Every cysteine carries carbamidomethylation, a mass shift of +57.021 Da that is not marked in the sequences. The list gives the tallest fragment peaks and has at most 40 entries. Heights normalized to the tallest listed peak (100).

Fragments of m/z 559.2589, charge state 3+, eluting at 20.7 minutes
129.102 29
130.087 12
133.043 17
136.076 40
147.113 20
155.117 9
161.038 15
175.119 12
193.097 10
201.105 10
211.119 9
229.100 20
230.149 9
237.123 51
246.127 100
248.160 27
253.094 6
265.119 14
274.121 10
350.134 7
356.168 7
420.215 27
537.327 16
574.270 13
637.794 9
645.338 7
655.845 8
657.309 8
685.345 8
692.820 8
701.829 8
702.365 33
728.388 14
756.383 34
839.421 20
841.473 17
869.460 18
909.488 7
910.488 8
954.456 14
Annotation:
| m/z | ion |
|---|---|
| 246.127 | a2 |
| 136.076 | Y immonium |
| 702.365 | y7 |
| 129.102 | y1-H2O |
| 420.215 | y8^2 |
| 839.421 | y8 |
| 147.113 | y1 |
| 133.043 | a1 |
| 954.456 | y9 |
| 130.087 | y1-NH3 |
| 274.121 | b2 |
| 701.829 | y13^2 |
| 692.820 | y13-H2O^2 |
| 685.345 | y7-NH3 |
| 350.134 | EGY internal |
| 645.338 | y6 |
| 253.094 | DH internal |
Leading candidate: CIEGYVDHGGNNGRK
Assignment confidence: highly likely
Formula: C68H106N24O24S; Calculated mass: 1674.7533 Da; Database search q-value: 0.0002; Order taken from the database: C1-I2, E3-V6, G10-R14

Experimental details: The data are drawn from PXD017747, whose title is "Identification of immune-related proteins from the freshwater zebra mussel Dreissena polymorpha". Sample from Dreissena polymorpha. Proteolysis was carried out with trypsin. Spectra were acquired on Q Exactive HF.